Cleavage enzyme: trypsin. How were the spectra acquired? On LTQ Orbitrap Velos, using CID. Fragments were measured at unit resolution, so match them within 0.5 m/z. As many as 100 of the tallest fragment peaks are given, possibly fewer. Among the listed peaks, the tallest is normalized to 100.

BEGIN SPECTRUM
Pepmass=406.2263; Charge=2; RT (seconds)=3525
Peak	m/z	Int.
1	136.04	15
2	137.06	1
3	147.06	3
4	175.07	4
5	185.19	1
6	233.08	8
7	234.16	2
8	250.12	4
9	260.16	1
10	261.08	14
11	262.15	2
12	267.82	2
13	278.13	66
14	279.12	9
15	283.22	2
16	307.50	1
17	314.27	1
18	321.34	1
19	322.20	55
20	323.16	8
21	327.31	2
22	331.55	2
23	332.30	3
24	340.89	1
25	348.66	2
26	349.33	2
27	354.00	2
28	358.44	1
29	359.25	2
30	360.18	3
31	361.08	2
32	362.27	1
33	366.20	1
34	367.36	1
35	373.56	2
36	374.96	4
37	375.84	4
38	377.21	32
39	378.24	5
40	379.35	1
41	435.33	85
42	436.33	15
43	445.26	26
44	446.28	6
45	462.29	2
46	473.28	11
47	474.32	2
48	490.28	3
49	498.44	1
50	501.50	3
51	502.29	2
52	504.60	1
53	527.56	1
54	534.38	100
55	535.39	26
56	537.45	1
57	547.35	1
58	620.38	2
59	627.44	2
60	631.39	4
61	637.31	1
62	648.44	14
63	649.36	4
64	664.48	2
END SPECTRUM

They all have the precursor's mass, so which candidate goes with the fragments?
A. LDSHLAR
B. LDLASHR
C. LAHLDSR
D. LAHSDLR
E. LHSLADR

C, that is, LAHLDSR. How many b and y ions does each candidate match? 5 for A, 3 for B, 11 for C, 9 for D and 6 for E.

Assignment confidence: high, 95%
Peak annotations: 175.07: y(1); 322.20: b(3); 360.18: y(3)-NH3; 377.21: y(3); 378.24: y(3) 13C; 435.33: b(4); 436.33: b(4) 13C; 473.28: y(4)-NH3; 474.32: y(4)-NH3 13C; 490.28: y(4)